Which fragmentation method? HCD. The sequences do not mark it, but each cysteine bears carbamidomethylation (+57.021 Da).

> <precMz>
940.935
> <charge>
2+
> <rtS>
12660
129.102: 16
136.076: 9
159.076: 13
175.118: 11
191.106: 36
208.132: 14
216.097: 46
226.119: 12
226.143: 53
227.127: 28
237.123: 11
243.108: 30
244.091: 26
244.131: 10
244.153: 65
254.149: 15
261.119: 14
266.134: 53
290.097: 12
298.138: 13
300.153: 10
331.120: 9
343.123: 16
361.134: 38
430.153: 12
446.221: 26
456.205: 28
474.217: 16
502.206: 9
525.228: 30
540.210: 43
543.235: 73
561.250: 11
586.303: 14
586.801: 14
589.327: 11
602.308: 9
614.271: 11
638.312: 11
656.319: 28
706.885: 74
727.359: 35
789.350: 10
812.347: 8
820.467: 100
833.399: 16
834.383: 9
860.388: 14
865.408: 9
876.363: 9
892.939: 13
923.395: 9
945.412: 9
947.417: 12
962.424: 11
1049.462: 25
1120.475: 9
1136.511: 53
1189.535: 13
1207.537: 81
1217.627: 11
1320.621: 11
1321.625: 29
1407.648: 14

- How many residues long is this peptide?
  A total of 18 residues.

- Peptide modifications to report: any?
  No, none.

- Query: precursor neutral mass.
  Multiplying (m/z − 1.00728) by 2 gives a neutral mass of 1879.855 Da.

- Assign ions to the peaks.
  m/z 1207.537: y(11)
m/z 543.235: b(6)-H2O
m/z 1136.511: y(10)
m/z 361.134: b(4)
m/z 727.359: b(8)-H2O
m/z 243.108: y(2)-H2O
m/z 456.205: b(5)-H2O
m/z 656.319: b(7)-H2O
m/z 244.091: y(2)-NH3
m/z 446.221: a(5)
m/z 1049.462: y(9)
m/z 833.399: y(7)
m/z 474.217: b(5)
m/z 343.123: b(4)-H2O
m/z 261.119: y(2)
m/z 1407.648: y(13)
m/z 159.076: b(2)
m/z 1189.535: y(11)-H2O
m/z 290.097: SSD internal
m/z 589.327: y(5)
m/z 1320.621: y(12)
m/z 561.250: b(6)
m/z 331.120: y(3)-NH3
m/z 945.412: y(8)-NH3

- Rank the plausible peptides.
    ASSDLSIASSEEDKLSQN - 0.99